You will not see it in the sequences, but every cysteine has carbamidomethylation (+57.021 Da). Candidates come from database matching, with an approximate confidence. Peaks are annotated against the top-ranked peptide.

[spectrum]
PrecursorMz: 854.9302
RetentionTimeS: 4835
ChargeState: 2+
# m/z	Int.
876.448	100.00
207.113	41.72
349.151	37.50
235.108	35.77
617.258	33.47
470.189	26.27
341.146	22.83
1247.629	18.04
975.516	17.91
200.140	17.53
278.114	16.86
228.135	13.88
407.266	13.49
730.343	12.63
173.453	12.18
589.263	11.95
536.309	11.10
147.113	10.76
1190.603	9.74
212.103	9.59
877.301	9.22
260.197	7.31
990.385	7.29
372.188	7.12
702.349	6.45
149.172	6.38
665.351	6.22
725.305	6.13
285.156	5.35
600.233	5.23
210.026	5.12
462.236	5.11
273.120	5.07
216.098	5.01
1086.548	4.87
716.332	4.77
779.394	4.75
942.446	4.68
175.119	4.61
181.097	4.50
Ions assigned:
876.448,y(7)
207.113,a(2)
349.151,b(3)
235.108,b(2)
617.258,int PNEEF
470.189,int PNEE
341.146,int PNE
1247.629,y(11)
975.516,y(8)
200.140,int NL-CO
278.114,int YN
228.135,int NL
407.266,y(3)
730.343,int PNEEFI
589.263,b(6)-NH3
536.309,y(4)
147.113,y(1)
1190.603,y(10)
212.103,int PN
260.197,y(2)
372.188,int NLGS
665.351,y(5)
285.156,int NLG
462.236,b(4)
273.120,int GSQ
216.098,int SQ
1086.548,y(9)-NH3
716.332,b(7)-H2O
779.394,y(6)
Candidates:
1. AYNLGSQVPNEEFIK 0.99
Chemical formula: C77H117N19O25 | Calculated monoisotopic mass: 1707.8468 Da | Precursor error: -0.6 ppm | Bond coverage: 12 of 14 | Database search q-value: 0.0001 | Precursor neutral mass: 1707.846 Da

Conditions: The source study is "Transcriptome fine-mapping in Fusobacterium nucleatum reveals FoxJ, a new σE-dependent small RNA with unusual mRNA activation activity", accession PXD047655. Sample source (organism): Fusobacterium nucleatum subsp. nucleatum ATCC 23726. Sample details: strain: ATCC 23726; material: cells; genome: NZ_CP028109.1. Cleaved with trypsin. Precursors were fragmented using HCD; instrument: Orbitrap Fusion.